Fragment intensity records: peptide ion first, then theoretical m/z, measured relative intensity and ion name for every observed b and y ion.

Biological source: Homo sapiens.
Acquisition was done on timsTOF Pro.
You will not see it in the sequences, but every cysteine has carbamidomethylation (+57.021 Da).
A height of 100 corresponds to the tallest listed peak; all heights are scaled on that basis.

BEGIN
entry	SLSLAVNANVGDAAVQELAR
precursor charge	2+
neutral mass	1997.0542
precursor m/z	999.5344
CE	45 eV
1) 472.277; 37 [b_5+]
2) 488.283; 52 [y_4+]
3) 616.341; 35 [y_5+]
4) 756.425; 100 [b_8+]
5) 857.484; 51 [y_8+]
6) 870.468; 42 [b_9+]
7) 972.511; 30 [y_9+]
8) 1029.532; 36 [y_10+]
9) 1128.601; 26 [y_11+]
10) 1242.644; 5 [y_12+]
END

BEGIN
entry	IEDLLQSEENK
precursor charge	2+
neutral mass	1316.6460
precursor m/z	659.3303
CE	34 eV
1) 261.156; 51 [y_2+]
2) 358.161; 72 [b_3+]
3) 390.198; 79 [y_3+]
4) 471.245; 70 [b_4+]
5) 519.241; 70 [y_4+]
6) 584.329; 11 [b_5+]
7) 606.273; 84 [y_5+]
8) 712.388; 52 [b_6+]
9) 734.332; 93 [y_6+]
10) 799.420; 8 [b_7+]
11) 847.416; 39 [y_7+]
12) 928.462; 88 [b_8+]
13) 960.500; 68 [y_8+]
14) 1057.505; 100 [b_9+]
15) 1075.527; 83 [y_9+]
16) 1204.569; 54 [y_10+]
END

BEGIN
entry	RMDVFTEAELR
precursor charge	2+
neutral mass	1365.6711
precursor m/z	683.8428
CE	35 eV
1) 288.203; 91 [y_2+]
2) 617.325; 68 [y_5+]
3) 718.373; 65 [y_6+]
4) 879.403; 58 [b_7+]
5) 964.510; 77 [y_8+]
6) 1079.483; 100 [b_9+]
END

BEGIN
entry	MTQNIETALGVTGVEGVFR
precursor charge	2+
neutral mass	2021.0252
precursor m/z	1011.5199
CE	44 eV
1) 478.277; 26 [y_4+]
2) 588.281; 100 [b_5+]
3) 607.320; 18 [y_5+]
4) 717.324; 48 [b_6+]
5) 763.410; 81 [y_7+]
6) 818.371; 73 [b_7+]
7) 864.457; 73 [y_8+]
8) 889.408; 61 [b_8+]
9) 963.526; 69 [y_9+]
10) 1002.492; 39 [b_9+]
11) 1020.547; 8 [y_10+]
12) 1059.514; 75 [b_10+]
13) 1133.631; 15 [y_11+]
14) 1158.582; 32 [b_11+]
15) 1204.668; 55 [y_12+]
16) 1305.716; 77 [y_13+]
17) 1434.759; 22 [y_14+]
END

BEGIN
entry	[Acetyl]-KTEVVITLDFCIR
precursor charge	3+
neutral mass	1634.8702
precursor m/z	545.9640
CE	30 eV
1) 401.203; 100 [b_3+]
2) 500.271; 50 [b_4+]
3) 519.276; 79 [y_8++]
4) 568.810; 50 [y_9++]
5) 594.829; 66 [b_10++]
6) 618.344; 59 [y_10++]
7) 682.866; 71 [y_11++]
8) 823.413; 6 [y_6+]
9) 924.461; 41 [y_7+]
10) 1037.545; 12 [y_8+]
11) 1136.613; 46 [y_9+]
END

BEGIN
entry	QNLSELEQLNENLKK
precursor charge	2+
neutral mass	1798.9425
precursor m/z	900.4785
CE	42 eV
1) 243.109; 44 [b_2+]
2) 356.193; 37 [b_3+]
3) 388.292; 85 [y_3+]
4) 572.267; 38 [b_5+]
5) 631.377; 73 [y_5+]
6) 745.420; 85 [y_6+]
7) 814.394; 60 [b_7+]
8) 858.504; 73 [y_7+]
9) 986.563; 48 [y_8+]
10) 1055.537; 100 [b_9+]
11) 1115.605; 83 [y_9+]
12) 1228.690; 9 [y_10+]
END

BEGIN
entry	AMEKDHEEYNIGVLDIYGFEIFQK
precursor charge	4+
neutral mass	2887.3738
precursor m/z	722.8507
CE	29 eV
1) 709.306; 100 [b_12++]
2) 811.435; 89 [y_6+]
3) 868.456; 85 [y_7+]
4) 872.896; 59 [b_15++]
5) 1031.520; 52 [y_8+]
6) 1113.015; 87 [b_19++]
7) 1417.605; 59 [b_12+]
END